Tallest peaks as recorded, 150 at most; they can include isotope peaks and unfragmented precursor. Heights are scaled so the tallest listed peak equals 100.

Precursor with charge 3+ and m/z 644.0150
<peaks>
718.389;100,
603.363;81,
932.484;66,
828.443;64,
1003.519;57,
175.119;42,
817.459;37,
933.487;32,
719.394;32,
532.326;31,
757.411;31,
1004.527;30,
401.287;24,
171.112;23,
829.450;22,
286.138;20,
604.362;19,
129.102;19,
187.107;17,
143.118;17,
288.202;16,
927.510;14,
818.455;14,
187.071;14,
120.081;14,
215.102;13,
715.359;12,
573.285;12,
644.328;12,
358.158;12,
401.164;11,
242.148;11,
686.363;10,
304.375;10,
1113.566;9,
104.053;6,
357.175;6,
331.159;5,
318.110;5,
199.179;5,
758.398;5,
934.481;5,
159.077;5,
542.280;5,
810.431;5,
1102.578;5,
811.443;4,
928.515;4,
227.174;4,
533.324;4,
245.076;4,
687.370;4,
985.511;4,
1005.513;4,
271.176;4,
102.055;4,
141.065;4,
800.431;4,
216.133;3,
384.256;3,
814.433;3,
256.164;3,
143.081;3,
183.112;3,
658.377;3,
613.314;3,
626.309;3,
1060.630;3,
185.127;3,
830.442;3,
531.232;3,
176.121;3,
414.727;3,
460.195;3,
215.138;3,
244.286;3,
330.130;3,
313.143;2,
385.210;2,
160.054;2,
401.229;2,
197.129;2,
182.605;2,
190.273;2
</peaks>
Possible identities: {"SKDELLAAVADVDAMIIR": "firm"}
Mods: none | Formula: C83H144N22O28S | Mass error: -0.5 ppm | Share of listed intensity explained: 88% | Backbone bonds with an ion: 16 of 17 | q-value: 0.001 | Neutral mass: 1929.023 Da | Stretches of unproven order: S1-K2
Peaks accounted for: 718.389 y6, 603.363 y5, 932.484 y8, 828.443 b8, 1003.519 y9, 175.119 y1, 817.459 y7, 933.487 y8 iso1, 719.394 y6 iso1, 532.326 y4, 757.411 b7, 1004.527 y9 iso1, 401.287 y3, 171.112 int. AV, 829.450 b8 iso1, 286.138 int. VAD, 604.362 y5 iso1, 187.107 int. DV-CO, 143.118 int. AV-CO, 288.202 y2, 927.510 b9, 818.455 y7 iso1, 187.071 int. AD, 215.102 int. DV, 573.285 b5, 358.158 int. DEL, 401.164 int. ADVD, 242.148 int. AAV, 686.363 b6, 1113.566 b11, 104.053 imm(M), 357.175 int. AVAD, 331.159 b3, 318.110 int. DAM, 199.179 int. LL-CO, 159.077 int. AD-CO, 810.431 b8-H2O, 1102.578 y10, 928.515 b9 iso1, 227.174 int. LL, 533.324 y4 iso1, 245.076 int. DE, 687.370 b6 iso1, 985.511 y9-H2O, 271.176 y2-NH3, 102.055 imm(E), 800.431 y15 2+, 216.133 b2, 384.256 y3-NH3, 256.164 int. LAA, 143.081 int. AA, 658.377 a6, 185.127 int. LA, 176.121 y1 iso1, 414.727 b8 2+, 460.195 b4, 330.130 int. DVD, 313.143 b3-H2O

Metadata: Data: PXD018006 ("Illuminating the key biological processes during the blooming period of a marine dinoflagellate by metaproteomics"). The sample derives from Prorocentrum donghaiense. Sample conditions: material: cells (field phytoplankton); setting: coastal sea, dinoflagellate bloom area; extract: tryptic peptides, high-pH reversed-phase fraction. Protease used: trypsin. The measurements used Q Exactive HF as the mass spectrometer and HCD for fragmentation.